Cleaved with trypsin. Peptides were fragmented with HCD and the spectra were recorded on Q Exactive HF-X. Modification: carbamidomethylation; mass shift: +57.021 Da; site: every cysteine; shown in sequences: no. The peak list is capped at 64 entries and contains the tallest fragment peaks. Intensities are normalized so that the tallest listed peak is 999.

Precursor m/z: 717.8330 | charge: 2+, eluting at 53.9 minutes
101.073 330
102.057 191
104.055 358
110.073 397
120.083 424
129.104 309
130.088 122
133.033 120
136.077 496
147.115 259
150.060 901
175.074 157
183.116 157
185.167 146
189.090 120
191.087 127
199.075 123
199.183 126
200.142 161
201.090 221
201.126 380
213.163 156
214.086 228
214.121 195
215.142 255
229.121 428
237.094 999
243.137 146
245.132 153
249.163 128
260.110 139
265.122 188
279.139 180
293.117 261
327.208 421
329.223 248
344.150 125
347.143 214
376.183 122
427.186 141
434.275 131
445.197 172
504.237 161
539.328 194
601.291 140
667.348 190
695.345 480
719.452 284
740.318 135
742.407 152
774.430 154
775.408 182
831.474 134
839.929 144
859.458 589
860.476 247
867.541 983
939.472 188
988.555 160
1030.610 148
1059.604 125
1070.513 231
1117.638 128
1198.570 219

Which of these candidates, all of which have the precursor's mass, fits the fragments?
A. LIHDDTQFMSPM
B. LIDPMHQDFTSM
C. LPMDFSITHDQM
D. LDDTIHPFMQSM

D; LDDTIHPFMQSM. b and y ions that find a matching peak: 3 for A, 3 for B, 1 for C and 10 for D.

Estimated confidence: confident
Labelled peaks: y2 = 237.094; y1 = 150.060; b6 = 695.345; b2 = 229.121; immonium F = 120.083; immonium H = 110.073; a2 = 201.126; immonium M = 104.055; immonium Q = 101.073; b9 = 1070.513; b10 = 1198.570; y3-H2O = 347.143; a6 = 667.348; b8 = 939.472; b4 = 445.197; int PFMQ = 504.237; b4-H2O = 427.186; y6 = 740.318; b3 = 344.150